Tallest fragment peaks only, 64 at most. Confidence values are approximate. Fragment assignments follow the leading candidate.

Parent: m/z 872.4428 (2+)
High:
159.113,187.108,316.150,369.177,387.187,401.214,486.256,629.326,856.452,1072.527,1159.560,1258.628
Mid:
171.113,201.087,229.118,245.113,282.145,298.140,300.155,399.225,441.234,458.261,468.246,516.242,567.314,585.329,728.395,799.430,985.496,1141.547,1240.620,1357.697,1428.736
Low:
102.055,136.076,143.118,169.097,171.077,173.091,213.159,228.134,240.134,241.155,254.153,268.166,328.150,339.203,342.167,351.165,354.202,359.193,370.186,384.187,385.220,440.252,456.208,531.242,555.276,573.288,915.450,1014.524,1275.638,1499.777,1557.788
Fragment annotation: 245.113 [y2+], 401.214 [y3+], 516.242 [y4+], 629.326 [y5+], 728.395 [y6+], 799.430 [y7+], 856.452 [y8+], 985.496 [y9+], 1072.527 [y10+], 1159.560 [y11+], 1258.628 [y12+], 1357.697 [y13+], 1428.736 [y14+], 1557.788 [y15+], 187.108 [b2+], 316.150 [b3+], 387.187 [b4+], 486.256 [b5+], 585.329 [b6+], 1499.777 [b15+], 384.187 [y3-NH3+], 1141.547 [y11-H2O+], 1240.620 [y12-H2O+], 169.097 [b2-H2O+], 298.140 [b3-H2O+], 369.177 [b4-H2O+], 468.246 [b5-H2O+], 567.314 [b6-H2O+], 159.113 [a2+], 359.193 [a4+], 458.261 [a5+], 143.118 [internal AV-CO], 171.113 [internal AV], 173.091 [internal EA-CO], 201.087 [internal EA], 213.159 [internal VI], 228.134 [internal GAV], 229.118 [internal VE], 282.145 [internal VEA-H2O], 300.155 [internal VEA], 385.220 [internal IDR], 399.225 [internal VEAV], 102.055 [imm E]
Proposed sequence: SVEAVVSSEGAVIDRPE
Est. probability: 99%
Other contenders: n/a
PTMs: none; Elemental formula: C73H122N20O29; Calculated mass: 1742.8687 Da; Precursor mass error: +1.4 ppm; Matched intensity: 92%; Cleavages seen: 14 of 16; Protein: Small ribosomal subunit protein eS1 (RpS3A, P55830); Protein positions: 242-258; Organism: Drosophila melanogaster; Neutral mass: 1742.871 Da; Termini: one end was not made by the enzyme

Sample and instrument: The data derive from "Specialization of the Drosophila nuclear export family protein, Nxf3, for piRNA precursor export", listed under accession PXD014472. Sample species: Drosophila melanogaster. The sample: strain: w1118; material: ovary; genotype: wild type (control); time: 3-5 days old; treatment: Nxf3 immunoprecipitation; extract: anti-Nxf3 immunoprecipitate, on-bead trypsin digest. Peptides were produced with trypsin as the protease. Spectra were acquired by HCD fragmentation; the instrument was Q Exactive HF.